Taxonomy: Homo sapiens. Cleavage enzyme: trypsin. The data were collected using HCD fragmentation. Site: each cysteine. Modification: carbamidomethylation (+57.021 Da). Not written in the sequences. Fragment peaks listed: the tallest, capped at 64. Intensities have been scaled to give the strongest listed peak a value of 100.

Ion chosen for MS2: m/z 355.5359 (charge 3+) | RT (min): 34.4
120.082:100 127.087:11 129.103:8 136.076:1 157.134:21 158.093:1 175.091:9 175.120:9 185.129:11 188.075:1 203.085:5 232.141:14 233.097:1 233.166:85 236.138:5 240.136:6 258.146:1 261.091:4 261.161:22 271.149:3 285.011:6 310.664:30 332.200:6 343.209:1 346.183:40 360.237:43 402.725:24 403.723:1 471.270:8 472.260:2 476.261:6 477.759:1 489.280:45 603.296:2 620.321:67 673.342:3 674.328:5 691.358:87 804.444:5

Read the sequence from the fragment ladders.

In neutral form, the 3+ precursor at m/z 355.5359 has a mass of 1063.586 Da.

y series, C-terminal residue first, counted from water plus a proton (19.018):
y1 175.120: +156.102 = R
y2 232.141: +57.021 = G
y3 360.237: +128.096 = K
y4 489.280: +129.043 = E
y5 620.321: +131.041 = M
y6 691.358: +71.037 = A
y7 804.444: +113.086 = L/I
From the final y ion to the full peptide (MH+): 260.15 = a gap (could be F + L/I, in either order)

From these steps alone: {260.15}LAMEKGR. Mass does not tell L from I, so L stands for either.

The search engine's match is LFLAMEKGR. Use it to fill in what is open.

- LF: calculated 260.152, observed 260.15
Calculated mass 1063.585 Da; observed 1063.586 Da.

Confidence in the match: high, 99%
Annotated peaks: immonium F at 120.082 | LA-CO internal at 157.134 | y1-NH3 at 158.093 | AM-CO internal at 175.091 | y1 at 175.120 | LA internal at 185.129 | AM internal at 203.085 | y2 at 232.141 | ME-CO internal at 233.097 | a2 at 233.166 | y4-H2O^2 at 236.138 | EK-H2O internal at 240.136 | EK internal at 258.146 | ME internal at 261.091 | b2 at 261.161 | y5^2 at 310.664 | FLA internal at 332.200 | y3-NH3 at 343.209 | y6^2 at 346.183 | y3 at 360.237 | y7^2 at 402.725 | y4-H2O at 471.270 | y8^2 at 476.261 | y4 at 489.280 | y5-NH3 at 603.296 | y5 at 620.321 | y6-H2O at 673.342 | y6-NH3 at 674.328 | y6 at 691.358 | y7 at 804.444